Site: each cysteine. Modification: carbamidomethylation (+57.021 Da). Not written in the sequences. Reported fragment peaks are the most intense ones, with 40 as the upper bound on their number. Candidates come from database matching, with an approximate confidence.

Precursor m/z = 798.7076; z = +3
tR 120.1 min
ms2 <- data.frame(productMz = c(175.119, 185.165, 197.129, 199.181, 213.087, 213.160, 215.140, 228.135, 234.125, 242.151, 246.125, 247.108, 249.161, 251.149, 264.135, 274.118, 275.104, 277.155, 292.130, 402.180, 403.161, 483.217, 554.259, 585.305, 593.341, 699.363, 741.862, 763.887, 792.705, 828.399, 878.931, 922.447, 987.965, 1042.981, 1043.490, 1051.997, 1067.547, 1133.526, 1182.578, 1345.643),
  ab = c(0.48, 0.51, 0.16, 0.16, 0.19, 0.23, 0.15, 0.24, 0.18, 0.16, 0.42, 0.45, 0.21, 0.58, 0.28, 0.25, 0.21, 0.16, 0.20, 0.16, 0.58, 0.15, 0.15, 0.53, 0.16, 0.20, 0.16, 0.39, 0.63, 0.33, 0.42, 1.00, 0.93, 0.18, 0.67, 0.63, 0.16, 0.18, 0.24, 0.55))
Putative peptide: QYQMSTEEIDRQYETFGLR (very high, 99%)
Mods: none
Calculated mass: 2393.0958 Da
Share of listed intensity explained: 62%
Bonds covered: 11 of 18
Order not fixed by the main ion series: I9-D10, R11-E14, T15-L18
Interpreted peaks: 175.119 is y1 +R; 593.341 is y5; 585.305 is y9²⁺; 699.363 is y11²⁺ +ID; 763.887 is y12²⁺ +E; 828.399 is y13²⁺ +E; 878.931 is y14²⁺ +T; 922.447 is y15²⁺ +S; 987.965 is y16²⁺ +M; 1051.997 is y17²⁺ +Q; 1133.526 is y18²⁺ +Y; 292.130 is b2 +QY; 1042.981 is y17-H2O²⁺; 1043.490 is y17-NH3²⁺; 274.118 is b2-H2O; 275.104 is b2-NH3; 402.180 is b3-H2O; 403.161 is b3-NH3; 264.135 is a2; 792.705 is precursor-H2O³⁺

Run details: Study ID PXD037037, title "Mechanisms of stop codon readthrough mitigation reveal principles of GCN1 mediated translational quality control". Species listed for the study: Caenorhabditis elegans and Homo sapiens. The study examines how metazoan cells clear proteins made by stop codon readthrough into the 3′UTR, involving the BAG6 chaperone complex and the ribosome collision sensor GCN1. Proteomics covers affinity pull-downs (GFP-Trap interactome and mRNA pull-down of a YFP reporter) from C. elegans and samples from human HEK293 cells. The digesting enzyme was trypsin. Fragmentation: HCD; instrument: Q Exactive HF.